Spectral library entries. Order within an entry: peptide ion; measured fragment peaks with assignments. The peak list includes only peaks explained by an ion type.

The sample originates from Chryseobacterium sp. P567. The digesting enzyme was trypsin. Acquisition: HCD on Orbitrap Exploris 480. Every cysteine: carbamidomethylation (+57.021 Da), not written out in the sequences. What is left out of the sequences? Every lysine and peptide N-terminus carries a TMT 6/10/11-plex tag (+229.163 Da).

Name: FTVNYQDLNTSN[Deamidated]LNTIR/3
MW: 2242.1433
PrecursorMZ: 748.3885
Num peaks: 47
120.08 14 F immonium
136.08 80 Y immonium
158.09 3 y1-NH3
175.12 22 y1
183.11 3 int TV-H2O
198.09 3 int NT-H2O
201.12 11 int TV
216.10 9 int NT
228.14 3 int LN
230.17 30 tag ion
244.09 11 int QD
250.12 4 int NY-CO
278.11 5 int NY
288.20 4 y2
292.13 6 int YQ
343.16 6 int DLN
349.24 4 a1
377.24 9 b1
389.25 11 y3
407.16 8 int YQD
450.29 4 a2
460.28 3 b2-H2O
478.29 30 b2
503.29 8 y4
549.36 5 a3
559.34 5 b3-H2O
577.35 40 b3
616.38 25 y5
663.40 7 a4
691.40 100 b4
714.38 3 y6-NH3
731.41 14 y6
800.43 4 y7-H2O
818.44 26 y7
826.47 10 a5
854.46 25 b5
919.48 22 y8
964.51 8 b6-H2O
982.52 9 b6
1015.52 10 y9-H2O
1016.50 14 y9-NH3
1033.53 32 y9
1080.52 7 b7-NH3
1097.55 36 b7
1128.60 3 y10-H2O
1146.61 7 y10
1261.64 13 y11
Estimated confidence: firm, 98%